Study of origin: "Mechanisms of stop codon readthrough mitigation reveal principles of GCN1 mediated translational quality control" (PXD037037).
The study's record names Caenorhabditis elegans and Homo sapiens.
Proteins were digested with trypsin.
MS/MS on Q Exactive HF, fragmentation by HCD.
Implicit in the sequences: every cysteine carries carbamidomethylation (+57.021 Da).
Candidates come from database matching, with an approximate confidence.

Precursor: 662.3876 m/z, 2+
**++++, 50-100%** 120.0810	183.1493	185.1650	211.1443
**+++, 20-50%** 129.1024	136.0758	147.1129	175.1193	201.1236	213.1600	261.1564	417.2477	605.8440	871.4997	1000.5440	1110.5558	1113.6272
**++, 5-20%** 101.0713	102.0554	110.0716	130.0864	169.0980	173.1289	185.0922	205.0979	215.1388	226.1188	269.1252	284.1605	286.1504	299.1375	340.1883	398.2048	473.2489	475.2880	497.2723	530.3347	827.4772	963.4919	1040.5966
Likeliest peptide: IPLEGGVQIGNVK
Posterior probability: 0.99
Molecular formula: C59H102N16O18; Precursor error: +3.7 ppm; Share of listed intensity explained: 41%; Backbone bonds with an ion: 7 of 12; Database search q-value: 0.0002; Protein match: ABC transmembrane type-1 domain-containing protein (haf-3, O17895); Neutral mass: 1322.761 Da
Identified fragments: 101.07 (imm Q), 102.06 (imm E), 129.10 (y1-18), 130.09 (y1-17), 147.11 (y1), 183.15 (a2), 211.14 (b2), 340.19 (internal-PLE), 417.25 (y4), 530.33 (y5), 605.84 (y12^2), 871.50 (y9), 1000.54 (y10), 1113.63 (y11)